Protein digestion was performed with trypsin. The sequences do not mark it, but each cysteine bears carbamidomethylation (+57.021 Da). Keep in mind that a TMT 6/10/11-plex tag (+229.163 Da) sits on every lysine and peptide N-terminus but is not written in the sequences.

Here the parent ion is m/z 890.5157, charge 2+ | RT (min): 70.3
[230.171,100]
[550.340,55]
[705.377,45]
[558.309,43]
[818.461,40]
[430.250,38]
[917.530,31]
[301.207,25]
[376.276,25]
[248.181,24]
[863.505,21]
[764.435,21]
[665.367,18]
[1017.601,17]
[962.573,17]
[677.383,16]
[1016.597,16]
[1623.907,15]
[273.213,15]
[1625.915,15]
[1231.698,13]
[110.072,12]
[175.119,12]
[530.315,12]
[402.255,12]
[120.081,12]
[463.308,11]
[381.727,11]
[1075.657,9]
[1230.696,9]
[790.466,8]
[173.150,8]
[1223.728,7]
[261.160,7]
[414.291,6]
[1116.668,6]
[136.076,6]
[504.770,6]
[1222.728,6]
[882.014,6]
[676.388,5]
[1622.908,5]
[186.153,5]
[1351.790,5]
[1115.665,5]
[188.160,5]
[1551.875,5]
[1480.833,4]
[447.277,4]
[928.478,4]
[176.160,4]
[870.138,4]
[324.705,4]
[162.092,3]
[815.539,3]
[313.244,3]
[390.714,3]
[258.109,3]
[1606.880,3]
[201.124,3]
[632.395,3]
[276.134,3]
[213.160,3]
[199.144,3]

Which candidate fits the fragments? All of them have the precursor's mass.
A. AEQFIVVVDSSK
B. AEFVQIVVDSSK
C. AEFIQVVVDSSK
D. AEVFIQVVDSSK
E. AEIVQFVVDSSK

Answer: A

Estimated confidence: secure
Labelled peaks: 120.08 F immonium | 199.14 VV internal | 213.16 IV internal | 230.17 tag ion | 258.11 EQ internal | 261.16 FI internal | 273.21 a1 | 276.13 QF internal | 301.21 b1 | 376.28 y1 | 402.26 a2 | 430.25 b2 | 463.31 y2 | 530.32 a3 | 550.34 y3 | 558.31 b3 | 665.37 y4 | 677.38 a4 | 705.38 b4 | 764.44 y5 | 790.47 a5 | 818.46 b5 | 863.51 y6 | 917.53 b6 | 962.57 y7 | 1016.60 b7 | 1017.60 b7 13C | 1075.66 y8 | 1115.67 b8 | 1116.67 b8 13C | 1222.73 y9 | 1223.73 y9 13C | 1230.70 b9 | 1231.70 b9 13C